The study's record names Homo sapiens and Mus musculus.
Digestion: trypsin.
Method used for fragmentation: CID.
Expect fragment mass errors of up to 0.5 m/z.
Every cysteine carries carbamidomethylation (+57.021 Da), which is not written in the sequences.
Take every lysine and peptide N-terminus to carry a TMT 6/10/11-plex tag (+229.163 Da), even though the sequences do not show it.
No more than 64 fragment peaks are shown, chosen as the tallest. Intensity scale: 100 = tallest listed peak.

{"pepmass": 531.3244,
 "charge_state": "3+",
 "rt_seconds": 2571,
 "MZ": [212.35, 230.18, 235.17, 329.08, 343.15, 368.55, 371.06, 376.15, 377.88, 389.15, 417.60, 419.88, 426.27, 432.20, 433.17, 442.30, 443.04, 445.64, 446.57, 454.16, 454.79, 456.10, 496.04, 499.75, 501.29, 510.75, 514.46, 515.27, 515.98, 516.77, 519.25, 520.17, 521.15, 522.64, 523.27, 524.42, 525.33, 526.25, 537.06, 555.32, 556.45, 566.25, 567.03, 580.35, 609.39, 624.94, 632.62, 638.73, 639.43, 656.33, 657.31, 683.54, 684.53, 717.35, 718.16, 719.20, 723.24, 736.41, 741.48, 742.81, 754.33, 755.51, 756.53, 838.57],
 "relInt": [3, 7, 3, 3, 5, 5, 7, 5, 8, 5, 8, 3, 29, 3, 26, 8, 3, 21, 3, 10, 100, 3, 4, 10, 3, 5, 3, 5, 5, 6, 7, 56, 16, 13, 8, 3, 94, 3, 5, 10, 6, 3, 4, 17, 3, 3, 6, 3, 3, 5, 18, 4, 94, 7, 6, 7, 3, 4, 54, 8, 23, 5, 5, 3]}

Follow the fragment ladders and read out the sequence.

The precursor sits at m/z 531.3244 with charge 3+, so the neutral mass is 1590.951 Da.

In the y series, reading runs from the C-terminus and begins at water plus a proton (19.018):
y1 376.15: +357.13 = K(+229.16)
y2 433.17: +57.02 = G
y3 520.17: +87.00 = S
y4 657.31: +137.14 = H
y5 754.33: +97.02 = P
Difference between MH+ and the last y ion: 837.63 = a gap, not read here

Start at 1.007 (a proton) and follow the b series from the N-terminus:
b2 442.30: +441.29 = a gap that could be D + P, or L/I + V, after taking off the terminal +229.16
b3 555.32: +113.02 = L/I
b4 684.53: +129.21 = E
b5 741.48: +56.95 = G
b6 838.57: +97.09 = P

From these steps alone: [441.29 Da]LEGPPHSGK. Each L may be isoleucine.

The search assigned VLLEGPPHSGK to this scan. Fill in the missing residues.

[TMT6plex]-VL weighs 441.315, for the gap of 441.29.
Total: 1590.950 Da calculated, 1590.951 Da from the precursor.

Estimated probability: 99%
Assignments: 376.15 (y1+) | 377.88 (y5++) | 426.27 (y6++) | 433.17 (y2+) | 442.30 (b2+) | 445.64 (y7-H2O++) | 454.79 (y7++) | 519.25 (y8++) | 520.17 (y3+) | 521.15 (y3+ iso1) | 525.33 (precursor-H2O+++) | 555.32 (b3+) | 580.35 (b9++) | 657.31 (y4+) | 684.53 (b4+) | 741.48 (b5+) | 754.33 (y5+) | 755.51 (y5+ iso1) | 838.57 (b6+)